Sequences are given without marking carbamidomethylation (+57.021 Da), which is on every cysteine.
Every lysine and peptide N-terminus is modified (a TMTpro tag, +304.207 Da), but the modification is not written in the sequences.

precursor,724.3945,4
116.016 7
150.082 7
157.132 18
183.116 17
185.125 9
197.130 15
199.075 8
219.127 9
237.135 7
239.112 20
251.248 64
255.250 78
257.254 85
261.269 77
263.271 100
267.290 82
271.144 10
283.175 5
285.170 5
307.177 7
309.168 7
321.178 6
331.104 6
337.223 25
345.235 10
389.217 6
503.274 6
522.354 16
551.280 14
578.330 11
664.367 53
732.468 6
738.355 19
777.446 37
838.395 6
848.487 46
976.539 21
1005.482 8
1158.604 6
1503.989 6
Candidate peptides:
1) LCCPVALAQDVTQALEDALAK, 60%
2) something unlisted, 40%
Assigned peaks: 345.235 = y4-NH3++, 522.354 = y2+, 578.330 = b2+, 738.355 = b3+

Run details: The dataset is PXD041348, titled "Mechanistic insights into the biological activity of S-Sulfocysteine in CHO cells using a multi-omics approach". The biological material was derived from Cricetulus griseus. Conditions of this sample: run type: fraction series; strain: CHO-K1 GS; material: cells; extract: tryptic peptides, high pH reversed-phase fraction; fraction: fraction 4. Protein cleavage by trypsin. Measured on timsTOF Pro.